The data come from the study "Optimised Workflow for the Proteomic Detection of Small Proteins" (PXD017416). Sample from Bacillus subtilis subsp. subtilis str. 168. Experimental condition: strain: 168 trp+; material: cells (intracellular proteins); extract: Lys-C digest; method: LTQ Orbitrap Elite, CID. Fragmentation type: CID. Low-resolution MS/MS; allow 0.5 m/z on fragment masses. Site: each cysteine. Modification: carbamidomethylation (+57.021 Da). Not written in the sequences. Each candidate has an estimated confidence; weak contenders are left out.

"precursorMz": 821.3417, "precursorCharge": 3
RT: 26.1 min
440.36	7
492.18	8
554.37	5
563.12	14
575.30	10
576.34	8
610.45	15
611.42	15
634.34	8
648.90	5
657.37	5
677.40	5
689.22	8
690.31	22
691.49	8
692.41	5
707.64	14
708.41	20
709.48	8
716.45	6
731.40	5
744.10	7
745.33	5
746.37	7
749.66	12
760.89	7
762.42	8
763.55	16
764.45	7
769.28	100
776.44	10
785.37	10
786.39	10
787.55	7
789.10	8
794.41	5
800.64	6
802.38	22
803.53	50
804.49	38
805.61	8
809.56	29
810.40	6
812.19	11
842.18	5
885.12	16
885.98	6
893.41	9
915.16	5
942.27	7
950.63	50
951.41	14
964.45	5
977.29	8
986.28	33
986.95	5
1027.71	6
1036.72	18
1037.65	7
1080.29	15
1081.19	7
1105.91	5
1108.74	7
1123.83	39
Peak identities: y16²⁺ or b17²⁺ at 950.63; y20²⁺ at 1123.83; y17²⁺ or b18²⁺ at 986.28; y12²⁺ at 690.31; y18²⁺ at 1036.72; y13²⁺ at 763.55; y15²⁺ at 885.12; y19²⁺ at 1080.29; y5 or b6 at 563.12; b13²⁺ or y20³⁺ at 749.66; b14²⁺ at 785.37; b14-H2O²⁺ at 776.44; y8 at 893.41; y6 at 634.34; y4 or b5 at 492.18; y7 at 762.42; y9 at 964.45
Proposed sequence: TDSSTAMQDM(ox)REEAMQAADETK (confidence 90%); else TDSSTAM(ox)QDMREEAMQAADETK (confidence 5%)
Modified residues: oxidation on M10 | Molecular formula: C94H156N28O43S3 | Monoisotopic mass: 2461.0043 Da | Matched intensity: 34% | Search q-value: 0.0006 | From protein: Uncharacterized protein YtxH (ytxH, P40780) | Residues the ladder does not order: T1-D2, T5-M7, Q8-D9, R11-E13, A17-K22